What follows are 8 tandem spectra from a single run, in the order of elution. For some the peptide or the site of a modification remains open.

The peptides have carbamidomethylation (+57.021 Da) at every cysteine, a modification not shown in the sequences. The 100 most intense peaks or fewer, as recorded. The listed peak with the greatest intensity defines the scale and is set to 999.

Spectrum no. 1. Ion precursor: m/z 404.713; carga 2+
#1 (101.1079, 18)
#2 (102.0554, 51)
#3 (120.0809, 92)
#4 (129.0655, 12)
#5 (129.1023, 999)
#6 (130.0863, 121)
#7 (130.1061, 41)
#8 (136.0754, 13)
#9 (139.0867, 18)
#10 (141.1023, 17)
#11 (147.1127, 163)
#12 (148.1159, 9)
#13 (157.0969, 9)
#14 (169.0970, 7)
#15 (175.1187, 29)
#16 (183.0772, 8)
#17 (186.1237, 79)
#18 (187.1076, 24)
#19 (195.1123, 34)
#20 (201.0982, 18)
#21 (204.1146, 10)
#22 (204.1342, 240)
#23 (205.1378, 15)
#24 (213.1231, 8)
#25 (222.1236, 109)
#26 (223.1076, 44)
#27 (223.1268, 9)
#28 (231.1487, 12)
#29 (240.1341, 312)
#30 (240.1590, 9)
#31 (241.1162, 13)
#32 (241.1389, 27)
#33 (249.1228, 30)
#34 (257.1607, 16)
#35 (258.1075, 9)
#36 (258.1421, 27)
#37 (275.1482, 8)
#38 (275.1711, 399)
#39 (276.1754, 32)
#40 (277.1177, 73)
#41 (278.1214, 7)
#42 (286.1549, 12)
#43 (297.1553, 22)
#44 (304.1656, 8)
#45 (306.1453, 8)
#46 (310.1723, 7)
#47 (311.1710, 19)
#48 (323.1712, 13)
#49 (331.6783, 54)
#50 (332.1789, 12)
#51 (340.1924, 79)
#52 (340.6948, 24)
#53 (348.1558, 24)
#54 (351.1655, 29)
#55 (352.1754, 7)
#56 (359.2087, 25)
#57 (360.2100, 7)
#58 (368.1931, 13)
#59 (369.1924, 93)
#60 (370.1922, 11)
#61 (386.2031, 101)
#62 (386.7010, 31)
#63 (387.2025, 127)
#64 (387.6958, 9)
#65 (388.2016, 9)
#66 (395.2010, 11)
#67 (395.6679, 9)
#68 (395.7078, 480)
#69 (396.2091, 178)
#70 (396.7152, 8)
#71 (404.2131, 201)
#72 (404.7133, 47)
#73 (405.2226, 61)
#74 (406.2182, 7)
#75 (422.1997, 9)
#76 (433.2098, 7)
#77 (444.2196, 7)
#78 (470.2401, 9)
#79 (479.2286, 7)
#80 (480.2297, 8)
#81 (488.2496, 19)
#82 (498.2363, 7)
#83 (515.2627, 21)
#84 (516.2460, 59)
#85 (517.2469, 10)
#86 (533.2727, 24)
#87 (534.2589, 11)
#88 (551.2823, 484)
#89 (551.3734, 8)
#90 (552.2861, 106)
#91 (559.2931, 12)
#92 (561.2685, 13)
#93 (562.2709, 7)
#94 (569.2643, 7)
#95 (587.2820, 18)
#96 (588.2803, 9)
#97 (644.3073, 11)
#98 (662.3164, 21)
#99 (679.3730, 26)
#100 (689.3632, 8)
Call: EKFEAGK
How sure: 85%
Not ruled out: nothing close
From protein: carbonic anhydrase (AXG93_1865s1160, A0A176WG83)
Annotated peaks:
| m/z | ion |
|---|---|
| 147.1127 | y1 |
| 204.1342 | y2 |
| 275.1711 | y3 |
| 551.2823 | y5 |
| 679.3730 | y6 |
| 340.1924 | y6 2+ |
| 258.1421 | b2 |
| 534.2589 | b4 |
| 662.3164 | b6 |
| 129.1023 | y1-H2O |
| 130.0863 | y1-NH3 |
| 186.1237 | y2-H2O |
| 187.1076 | y2-NH3 |
| 257.1607 | y3-H2O |
| 386.2031 | y4-H2O |
| 533.2727 | y5-H2O |
| 331.6783 | y6-NH3 2+ |
| 240.1341 | b2-H2O |
| 241.1162 | b2-NH3 |
| 387.2025 | b3-H2O |
| 516.2460 | b4-H2O |
| 587.2820 | b5-H2O |
| 644.3073 | b6-H2O |
| 102.0554 | a1 |
| 395.7078 | precursor-H2O 2+ |
| 404.7133 | precursor 2+ |
| 129.0655 | int(AG) |
| 249.1228 | int(FE-CO) |
| 258.1075 | int(EAG) |
| 277.1177 | int(FE) |
| 348.1558 | int(FEA) |
| 101.1079 | immonium K |
| 120.0809 | immonium F |
| 130.1061 | y1-H2O 13C |
| 148.1159 | y1 13C |
| 205.1378 | y2 13C |
| 241.1389 | b2-H2O 13C |
| 276.1754 | y3 13C |
| 278.1214 | int(FE) 13C |
| 332.1789 | y6-NH3 2+ 13C |
| 340.6948 | y6 2+ 13C |
| 396.2091 | precursor-H2O 2+ 13C |
| 517.2469 | b4-H2O 13C |
| 552.2861 | y5 13C |
| 588.2803 | b5-H2O 13C |

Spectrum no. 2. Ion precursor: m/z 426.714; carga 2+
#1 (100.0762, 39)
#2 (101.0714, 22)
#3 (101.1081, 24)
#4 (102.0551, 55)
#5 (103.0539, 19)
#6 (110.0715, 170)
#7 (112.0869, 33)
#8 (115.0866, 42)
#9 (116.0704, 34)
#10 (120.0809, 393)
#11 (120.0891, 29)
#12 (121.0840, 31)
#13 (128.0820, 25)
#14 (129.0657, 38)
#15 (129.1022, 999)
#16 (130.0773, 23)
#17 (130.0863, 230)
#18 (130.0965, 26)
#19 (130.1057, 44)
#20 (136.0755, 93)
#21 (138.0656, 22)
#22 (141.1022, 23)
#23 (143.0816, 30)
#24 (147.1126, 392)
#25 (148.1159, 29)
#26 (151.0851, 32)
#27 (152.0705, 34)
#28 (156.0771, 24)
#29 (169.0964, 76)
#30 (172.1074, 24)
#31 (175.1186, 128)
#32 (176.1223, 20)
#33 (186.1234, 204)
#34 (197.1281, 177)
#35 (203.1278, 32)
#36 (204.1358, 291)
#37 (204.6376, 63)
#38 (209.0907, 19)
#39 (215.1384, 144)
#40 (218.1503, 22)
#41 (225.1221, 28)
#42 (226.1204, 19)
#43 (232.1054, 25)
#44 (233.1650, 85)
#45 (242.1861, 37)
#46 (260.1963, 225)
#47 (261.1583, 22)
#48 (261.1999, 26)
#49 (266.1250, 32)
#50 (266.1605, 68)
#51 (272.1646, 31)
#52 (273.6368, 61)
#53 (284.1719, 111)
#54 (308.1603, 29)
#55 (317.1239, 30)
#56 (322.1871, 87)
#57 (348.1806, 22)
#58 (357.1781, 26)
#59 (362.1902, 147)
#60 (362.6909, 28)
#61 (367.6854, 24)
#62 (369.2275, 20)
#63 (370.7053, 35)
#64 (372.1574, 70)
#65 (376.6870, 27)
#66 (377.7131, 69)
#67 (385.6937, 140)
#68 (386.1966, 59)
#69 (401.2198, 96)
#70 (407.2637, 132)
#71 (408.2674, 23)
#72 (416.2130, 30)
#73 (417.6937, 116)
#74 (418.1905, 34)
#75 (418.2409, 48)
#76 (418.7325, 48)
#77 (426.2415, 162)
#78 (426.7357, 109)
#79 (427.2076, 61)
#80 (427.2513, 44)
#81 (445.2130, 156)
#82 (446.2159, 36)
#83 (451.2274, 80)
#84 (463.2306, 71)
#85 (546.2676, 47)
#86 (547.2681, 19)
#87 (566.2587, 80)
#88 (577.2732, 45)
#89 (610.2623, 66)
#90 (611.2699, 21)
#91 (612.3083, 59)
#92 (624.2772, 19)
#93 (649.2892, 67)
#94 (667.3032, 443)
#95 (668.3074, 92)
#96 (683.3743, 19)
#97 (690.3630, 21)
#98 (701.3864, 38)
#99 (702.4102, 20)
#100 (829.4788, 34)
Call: GKTDEFR
How sure: 75%
Not ruled out: nothing close
Annotated peaks:
| m/z | ion |
|---|---|
| 175.1186 | y1 |
| 322.1871 | y2 |
| 451.2274 | y3 |
| 566.2587 | y4 |
| 667.3032 | y5 |
| 186.1234 | b2 |
| 266.1250 | b5 2+ |
| 649.2892 | y5-H2O |
| 169.0964 | b2-NH3 |
| 101.1081 | immonium K |
| 102.0551 | immonium E |
| 112.0869 | immonium R-NH3 |
| 120.0809 | immonium F |
| 121.0840 | immonium F 13C |
| 176.1223 | y1 13C |
| 668.3074 | y5 13C |

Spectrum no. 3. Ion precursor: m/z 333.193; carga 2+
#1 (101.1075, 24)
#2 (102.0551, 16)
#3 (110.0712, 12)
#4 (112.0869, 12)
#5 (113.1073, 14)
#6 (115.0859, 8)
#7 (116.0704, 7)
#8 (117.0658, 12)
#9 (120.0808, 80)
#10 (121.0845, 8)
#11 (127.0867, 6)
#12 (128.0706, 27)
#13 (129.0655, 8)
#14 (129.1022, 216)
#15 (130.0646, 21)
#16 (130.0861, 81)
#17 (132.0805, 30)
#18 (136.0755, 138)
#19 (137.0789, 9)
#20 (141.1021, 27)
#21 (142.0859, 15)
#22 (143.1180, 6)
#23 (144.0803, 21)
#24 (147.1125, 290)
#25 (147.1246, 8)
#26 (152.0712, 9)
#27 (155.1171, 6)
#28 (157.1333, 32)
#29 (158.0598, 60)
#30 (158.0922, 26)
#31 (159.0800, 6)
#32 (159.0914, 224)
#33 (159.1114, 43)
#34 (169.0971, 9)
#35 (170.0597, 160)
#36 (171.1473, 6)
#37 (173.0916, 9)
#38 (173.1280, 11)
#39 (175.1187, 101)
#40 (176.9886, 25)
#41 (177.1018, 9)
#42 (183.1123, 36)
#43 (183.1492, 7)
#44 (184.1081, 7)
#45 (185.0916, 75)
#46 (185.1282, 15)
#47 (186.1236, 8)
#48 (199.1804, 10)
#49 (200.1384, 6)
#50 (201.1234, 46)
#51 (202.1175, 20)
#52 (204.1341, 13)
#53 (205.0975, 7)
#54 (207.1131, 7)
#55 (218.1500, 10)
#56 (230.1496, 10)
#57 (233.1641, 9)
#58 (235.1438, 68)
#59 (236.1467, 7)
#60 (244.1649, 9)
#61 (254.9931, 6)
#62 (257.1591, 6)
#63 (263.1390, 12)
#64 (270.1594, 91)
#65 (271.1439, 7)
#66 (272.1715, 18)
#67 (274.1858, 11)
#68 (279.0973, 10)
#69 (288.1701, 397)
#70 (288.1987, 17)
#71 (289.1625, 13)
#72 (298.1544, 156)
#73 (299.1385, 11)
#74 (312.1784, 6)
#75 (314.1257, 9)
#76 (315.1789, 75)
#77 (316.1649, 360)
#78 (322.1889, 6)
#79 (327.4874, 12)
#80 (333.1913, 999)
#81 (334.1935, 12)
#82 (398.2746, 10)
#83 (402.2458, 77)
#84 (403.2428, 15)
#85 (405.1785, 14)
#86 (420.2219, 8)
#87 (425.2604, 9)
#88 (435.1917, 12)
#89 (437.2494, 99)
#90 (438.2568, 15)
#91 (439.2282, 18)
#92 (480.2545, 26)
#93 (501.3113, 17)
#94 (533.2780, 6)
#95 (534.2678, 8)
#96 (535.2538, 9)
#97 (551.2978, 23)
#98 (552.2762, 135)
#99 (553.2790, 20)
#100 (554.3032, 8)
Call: no peptide assigned

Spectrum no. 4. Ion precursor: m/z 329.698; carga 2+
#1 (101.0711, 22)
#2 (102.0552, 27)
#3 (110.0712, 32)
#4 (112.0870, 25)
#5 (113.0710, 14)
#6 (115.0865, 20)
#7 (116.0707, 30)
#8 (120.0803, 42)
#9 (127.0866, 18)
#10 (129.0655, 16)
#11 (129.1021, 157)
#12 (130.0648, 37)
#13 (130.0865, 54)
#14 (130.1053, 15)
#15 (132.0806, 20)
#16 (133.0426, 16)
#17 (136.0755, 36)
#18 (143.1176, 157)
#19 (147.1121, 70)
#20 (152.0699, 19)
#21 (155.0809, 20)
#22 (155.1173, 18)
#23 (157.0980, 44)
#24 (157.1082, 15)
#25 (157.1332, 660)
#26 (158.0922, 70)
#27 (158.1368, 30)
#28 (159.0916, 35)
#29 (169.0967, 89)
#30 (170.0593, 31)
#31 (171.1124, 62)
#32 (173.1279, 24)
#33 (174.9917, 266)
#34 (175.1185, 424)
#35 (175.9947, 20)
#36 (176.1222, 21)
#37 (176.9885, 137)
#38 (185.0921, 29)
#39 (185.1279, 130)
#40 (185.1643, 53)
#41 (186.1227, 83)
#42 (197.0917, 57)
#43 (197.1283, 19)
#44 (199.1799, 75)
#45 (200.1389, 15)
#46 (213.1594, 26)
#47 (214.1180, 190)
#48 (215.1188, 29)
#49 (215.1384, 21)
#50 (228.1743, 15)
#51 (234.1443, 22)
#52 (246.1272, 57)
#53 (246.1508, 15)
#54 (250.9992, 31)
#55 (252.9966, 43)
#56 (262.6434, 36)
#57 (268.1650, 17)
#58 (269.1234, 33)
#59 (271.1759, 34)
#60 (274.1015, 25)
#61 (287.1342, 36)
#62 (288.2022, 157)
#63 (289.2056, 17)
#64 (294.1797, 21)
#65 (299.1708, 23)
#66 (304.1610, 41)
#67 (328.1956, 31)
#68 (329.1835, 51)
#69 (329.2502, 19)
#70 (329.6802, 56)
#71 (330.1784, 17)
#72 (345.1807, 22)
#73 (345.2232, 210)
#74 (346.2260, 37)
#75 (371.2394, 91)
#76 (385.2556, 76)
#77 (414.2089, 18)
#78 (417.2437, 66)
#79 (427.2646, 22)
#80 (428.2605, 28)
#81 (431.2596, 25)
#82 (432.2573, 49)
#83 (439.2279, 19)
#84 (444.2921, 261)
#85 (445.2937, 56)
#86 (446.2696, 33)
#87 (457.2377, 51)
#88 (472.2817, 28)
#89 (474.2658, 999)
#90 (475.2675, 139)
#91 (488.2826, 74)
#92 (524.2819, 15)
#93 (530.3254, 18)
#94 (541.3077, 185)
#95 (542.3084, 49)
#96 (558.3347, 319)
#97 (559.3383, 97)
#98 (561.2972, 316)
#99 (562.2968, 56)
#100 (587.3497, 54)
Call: ALGVNGK
How sure: 55%
Not ruled out: nothing close
Annotated peaks:
| m/z | ion |
|---|---|
| 147.1121 | y1 |
| 417.2437 | y4 |
| 474.2658 | y5 |
| 587.3497 | y6 |
| 294.1797 | y6 2+ |
| 185.1279 | b2 |
| 129.1021 | y1-H2O |
| 130.0865 | y1-NH3 |
| 186.1227 | y2-H2O |
| 457.2377 | y5-NH3 |
| 157.1332 | a2 |
| 130.1053 | y1-H2O 13C |
| 158.1368 | a2 13C |
| 475.2675 | y5 13C |

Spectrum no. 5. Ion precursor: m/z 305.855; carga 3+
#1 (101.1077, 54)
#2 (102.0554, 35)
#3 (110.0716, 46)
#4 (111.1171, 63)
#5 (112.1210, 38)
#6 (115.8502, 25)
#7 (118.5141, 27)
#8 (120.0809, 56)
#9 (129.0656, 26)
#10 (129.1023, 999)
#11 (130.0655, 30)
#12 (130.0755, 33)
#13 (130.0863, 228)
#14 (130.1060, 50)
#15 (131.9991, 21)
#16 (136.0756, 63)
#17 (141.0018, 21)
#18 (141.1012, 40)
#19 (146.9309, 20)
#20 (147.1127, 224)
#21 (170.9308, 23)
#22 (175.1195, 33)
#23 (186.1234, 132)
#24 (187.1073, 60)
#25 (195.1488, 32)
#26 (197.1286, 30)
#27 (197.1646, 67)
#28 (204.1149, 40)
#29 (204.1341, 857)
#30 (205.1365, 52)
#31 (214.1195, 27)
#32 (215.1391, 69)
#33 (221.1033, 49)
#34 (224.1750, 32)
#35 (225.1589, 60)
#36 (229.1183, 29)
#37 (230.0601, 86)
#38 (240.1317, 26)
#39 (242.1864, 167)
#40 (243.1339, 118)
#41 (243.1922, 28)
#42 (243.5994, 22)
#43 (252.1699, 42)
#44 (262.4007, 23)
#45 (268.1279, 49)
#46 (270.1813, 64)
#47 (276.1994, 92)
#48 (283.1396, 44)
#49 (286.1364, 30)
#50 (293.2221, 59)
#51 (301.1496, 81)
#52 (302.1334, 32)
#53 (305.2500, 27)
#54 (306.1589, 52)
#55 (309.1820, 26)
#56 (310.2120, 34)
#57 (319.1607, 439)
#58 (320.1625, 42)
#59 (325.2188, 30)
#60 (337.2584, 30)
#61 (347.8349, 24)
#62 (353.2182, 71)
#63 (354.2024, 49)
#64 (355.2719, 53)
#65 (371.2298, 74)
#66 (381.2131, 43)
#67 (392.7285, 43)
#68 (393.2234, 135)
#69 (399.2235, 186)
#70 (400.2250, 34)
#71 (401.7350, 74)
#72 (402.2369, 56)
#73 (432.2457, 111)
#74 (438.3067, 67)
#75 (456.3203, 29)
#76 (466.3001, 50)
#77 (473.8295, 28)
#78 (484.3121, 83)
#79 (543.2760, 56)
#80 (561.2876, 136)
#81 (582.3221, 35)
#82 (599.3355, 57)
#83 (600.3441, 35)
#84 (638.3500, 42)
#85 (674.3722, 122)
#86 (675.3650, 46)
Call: LKLEIDGK
How sure: 99%
Not ruled out: nothing close
From protein: DNA-directed RNA polymerase subunit beta (rpoB, P06272)
Annotated peaks:
| m/z | ion |
|---|---|
| 147.1127 | y1 |
| 204.1341 | y2 |
| 319.1607 | y3 |
| 432.2457 | y4 |
| 561.2876 | y5 |
| 674.3722 | y6 |
| 401.7350 | y7 2+ |
| 242.1864 | b2 |
| 355.2719 | b3 |
| 484.3121 | b4 |
| 129.1023 | y1-H2O |
| 130.0863 | y1-NH3 |
| 186.1234 | y2-H2O |
| 187.1073 | y2-NH3 |
| 301.1496 | y3-H2O |
| 302.1334 | y3-NH3 |
| 543.2760 | y5-H2O |
| 392.7285 | y7-H2O 2+ |
| 393.2234 | y7-NH3 2+ |
| 224.1750 | b2-H2O |
| 225.1589 | b2-NH3 |
| 337.2584 | b3-H2O |
| 466.3001 | b4-H2O |
| 456.3203 | a4 |
| 215.1391 | int(LE-CO) |
| 229.1183 | int(ID) |
| 243.1339 | int(LE) |
| 353.2182 | int(KLE-H2O) |
| 371.2298 | int(KLE) |
| 101.1077 | immonium K |
| 102.0554 | immonium E |
| 205.1365 | y2 13C |
| 243.1922 | b2 13C |
| 320.1625 | y3 13C |
| 402.2369 | y7 2+ 13C |

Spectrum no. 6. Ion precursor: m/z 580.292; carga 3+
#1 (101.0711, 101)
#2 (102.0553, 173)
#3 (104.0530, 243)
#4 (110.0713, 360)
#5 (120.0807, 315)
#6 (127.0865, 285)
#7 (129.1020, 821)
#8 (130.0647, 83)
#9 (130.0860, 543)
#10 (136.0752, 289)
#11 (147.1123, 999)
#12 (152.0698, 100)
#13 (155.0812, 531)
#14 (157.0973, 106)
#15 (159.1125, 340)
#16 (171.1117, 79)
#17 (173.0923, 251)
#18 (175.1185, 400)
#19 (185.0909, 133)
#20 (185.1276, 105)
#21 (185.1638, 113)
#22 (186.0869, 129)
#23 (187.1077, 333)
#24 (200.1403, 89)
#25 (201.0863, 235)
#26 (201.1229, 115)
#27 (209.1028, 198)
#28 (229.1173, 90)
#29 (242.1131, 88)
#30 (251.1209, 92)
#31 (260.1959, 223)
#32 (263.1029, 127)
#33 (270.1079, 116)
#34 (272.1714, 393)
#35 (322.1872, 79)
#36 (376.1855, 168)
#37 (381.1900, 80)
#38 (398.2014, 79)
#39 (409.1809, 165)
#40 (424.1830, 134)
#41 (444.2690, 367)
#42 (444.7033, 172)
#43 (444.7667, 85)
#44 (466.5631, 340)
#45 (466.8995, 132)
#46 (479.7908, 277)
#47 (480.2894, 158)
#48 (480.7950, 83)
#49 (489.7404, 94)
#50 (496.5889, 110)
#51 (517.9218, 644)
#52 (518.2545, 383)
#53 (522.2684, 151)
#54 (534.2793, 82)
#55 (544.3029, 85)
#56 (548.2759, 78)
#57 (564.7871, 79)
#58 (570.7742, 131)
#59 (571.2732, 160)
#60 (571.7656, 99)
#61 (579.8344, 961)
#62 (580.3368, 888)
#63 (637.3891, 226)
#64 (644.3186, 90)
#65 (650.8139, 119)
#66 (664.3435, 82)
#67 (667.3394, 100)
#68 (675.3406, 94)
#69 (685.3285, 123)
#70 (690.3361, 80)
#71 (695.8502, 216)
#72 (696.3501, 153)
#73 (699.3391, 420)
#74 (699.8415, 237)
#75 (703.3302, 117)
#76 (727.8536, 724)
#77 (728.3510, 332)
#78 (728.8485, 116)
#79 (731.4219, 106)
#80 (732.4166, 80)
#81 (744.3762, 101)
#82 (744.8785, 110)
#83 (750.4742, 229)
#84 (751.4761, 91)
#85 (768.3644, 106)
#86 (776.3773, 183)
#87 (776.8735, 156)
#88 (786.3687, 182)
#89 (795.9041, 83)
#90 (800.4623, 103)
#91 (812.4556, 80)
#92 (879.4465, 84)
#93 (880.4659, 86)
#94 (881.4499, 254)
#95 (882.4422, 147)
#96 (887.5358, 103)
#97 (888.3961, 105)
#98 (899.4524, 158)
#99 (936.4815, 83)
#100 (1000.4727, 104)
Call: no reliable match
A peptide near this m/z would explain some peaks: AEAHLYTIIK, charge 2, m/z 579.83; its peaks: y1 147.1123, b2 201.0863, y2 260.1959, b4 409.1809, b5 522.2684, y5 637.3891, b6 685.3285, y6 750.4742, y7 887.5358

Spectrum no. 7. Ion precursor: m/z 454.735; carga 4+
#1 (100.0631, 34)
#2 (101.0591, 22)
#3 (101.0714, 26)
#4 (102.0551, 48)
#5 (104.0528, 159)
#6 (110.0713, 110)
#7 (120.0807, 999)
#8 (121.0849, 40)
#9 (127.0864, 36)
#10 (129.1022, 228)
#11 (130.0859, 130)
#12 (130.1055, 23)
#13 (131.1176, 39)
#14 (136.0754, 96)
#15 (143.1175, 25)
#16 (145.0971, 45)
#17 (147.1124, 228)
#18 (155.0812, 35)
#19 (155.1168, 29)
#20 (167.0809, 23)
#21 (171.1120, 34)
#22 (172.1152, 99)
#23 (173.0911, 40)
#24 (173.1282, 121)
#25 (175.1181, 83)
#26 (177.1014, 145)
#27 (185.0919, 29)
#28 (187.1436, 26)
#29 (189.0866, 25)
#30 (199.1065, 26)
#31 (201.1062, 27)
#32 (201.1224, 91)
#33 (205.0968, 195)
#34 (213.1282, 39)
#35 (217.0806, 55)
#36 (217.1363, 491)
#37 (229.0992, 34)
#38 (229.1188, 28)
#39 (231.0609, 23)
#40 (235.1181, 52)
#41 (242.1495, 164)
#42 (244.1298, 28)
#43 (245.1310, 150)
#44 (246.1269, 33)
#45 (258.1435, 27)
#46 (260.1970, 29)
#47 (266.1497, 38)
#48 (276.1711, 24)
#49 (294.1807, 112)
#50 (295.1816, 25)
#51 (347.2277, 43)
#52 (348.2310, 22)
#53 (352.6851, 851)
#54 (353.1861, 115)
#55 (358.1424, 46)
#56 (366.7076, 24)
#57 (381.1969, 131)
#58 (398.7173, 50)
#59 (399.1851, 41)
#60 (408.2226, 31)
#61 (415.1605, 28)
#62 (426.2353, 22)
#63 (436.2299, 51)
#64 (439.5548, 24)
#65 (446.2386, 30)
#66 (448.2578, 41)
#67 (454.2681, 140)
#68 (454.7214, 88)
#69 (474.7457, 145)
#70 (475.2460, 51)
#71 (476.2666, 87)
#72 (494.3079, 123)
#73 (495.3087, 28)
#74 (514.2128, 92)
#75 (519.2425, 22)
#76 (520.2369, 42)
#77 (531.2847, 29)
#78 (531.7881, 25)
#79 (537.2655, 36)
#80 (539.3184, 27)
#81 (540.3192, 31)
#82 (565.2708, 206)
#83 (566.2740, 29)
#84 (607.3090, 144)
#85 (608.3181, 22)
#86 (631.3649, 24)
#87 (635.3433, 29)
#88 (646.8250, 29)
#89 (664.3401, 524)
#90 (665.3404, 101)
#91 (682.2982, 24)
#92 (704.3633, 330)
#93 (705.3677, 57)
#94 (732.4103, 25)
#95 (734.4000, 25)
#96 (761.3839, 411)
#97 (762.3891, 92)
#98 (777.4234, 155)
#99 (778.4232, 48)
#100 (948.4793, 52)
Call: LQPSVDDLSETHPHLK
How sure: 90%
Not ruled out: nothing close
Annotated peaks:
| m/z | ion |
|---|---|
| 147.1124 | y1 |
| 260.1970 | y2 |
| 494.3079 | y4 |
| 631.3649 | y5 |
| 732.4103 | y6 |
| 366.7076 | y6 2+ |
| 948.4793 | y8 |
| 474.7457 | y8 2+ |
| 531.2847 | y9 2+ |
| 242.1495 | b2 |
| 426.2353 | b4 |
| 129.1022 | y1-H2O |
| 130.0859 | y1-NH3 |
| 408.2226 | b4-H2O |
| 101.0714 | immonium Q |
| 102.0551 | immonium E |
| 110.0713 | immonium H |
| 130.1055 | y1-H2O 13C |
| 475.2460 | y8 2+ 13C |
| 495.3087 | y4 13C |
| 531.7881 | y9 2+ 13C |

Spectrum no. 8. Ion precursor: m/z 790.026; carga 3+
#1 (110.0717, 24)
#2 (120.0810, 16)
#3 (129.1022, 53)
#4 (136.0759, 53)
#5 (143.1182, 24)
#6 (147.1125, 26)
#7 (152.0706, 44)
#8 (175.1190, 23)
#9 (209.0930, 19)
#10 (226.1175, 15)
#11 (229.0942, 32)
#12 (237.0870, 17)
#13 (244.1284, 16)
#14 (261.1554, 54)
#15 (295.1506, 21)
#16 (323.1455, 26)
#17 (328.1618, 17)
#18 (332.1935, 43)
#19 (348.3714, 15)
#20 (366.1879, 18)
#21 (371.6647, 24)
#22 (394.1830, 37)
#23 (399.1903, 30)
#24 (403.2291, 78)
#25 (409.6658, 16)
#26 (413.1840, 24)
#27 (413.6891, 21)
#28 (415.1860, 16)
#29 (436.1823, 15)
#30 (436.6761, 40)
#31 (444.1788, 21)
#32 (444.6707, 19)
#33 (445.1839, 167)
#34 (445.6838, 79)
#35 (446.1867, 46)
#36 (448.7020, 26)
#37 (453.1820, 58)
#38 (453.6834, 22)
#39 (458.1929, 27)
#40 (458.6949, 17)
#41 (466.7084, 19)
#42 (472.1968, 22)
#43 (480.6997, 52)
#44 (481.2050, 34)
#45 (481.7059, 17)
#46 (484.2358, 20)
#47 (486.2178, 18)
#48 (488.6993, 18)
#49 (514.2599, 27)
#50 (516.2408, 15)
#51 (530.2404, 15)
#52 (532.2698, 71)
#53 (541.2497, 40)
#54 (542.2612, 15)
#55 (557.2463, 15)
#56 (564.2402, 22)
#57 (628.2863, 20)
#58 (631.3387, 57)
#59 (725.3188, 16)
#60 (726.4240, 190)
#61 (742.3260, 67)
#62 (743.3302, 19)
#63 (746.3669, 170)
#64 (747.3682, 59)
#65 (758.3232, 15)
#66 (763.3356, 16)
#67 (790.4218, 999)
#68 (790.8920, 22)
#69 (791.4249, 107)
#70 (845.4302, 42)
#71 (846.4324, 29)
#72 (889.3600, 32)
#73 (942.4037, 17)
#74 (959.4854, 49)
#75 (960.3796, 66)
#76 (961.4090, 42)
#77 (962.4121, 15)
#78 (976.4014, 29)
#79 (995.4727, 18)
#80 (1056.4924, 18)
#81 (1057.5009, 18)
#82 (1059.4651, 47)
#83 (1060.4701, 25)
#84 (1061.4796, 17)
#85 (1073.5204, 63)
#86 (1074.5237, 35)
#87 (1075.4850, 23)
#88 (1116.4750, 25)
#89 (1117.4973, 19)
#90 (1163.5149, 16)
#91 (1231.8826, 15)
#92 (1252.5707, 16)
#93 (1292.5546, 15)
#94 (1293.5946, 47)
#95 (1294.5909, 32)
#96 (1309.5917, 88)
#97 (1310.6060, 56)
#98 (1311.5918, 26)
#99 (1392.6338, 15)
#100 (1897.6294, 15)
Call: no peptide assigned

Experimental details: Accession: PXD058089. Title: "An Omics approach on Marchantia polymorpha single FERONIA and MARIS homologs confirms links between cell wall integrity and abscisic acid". Sample source (organism): Marchantia polymorpha. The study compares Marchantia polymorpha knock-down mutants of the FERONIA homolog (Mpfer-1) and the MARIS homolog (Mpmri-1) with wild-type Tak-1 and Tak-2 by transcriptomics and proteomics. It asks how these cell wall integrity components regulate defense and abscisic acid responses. The sample was digested using trypsin. Peptides were fragmented with HCD and the spectra were recorded on Q Exactive Plus.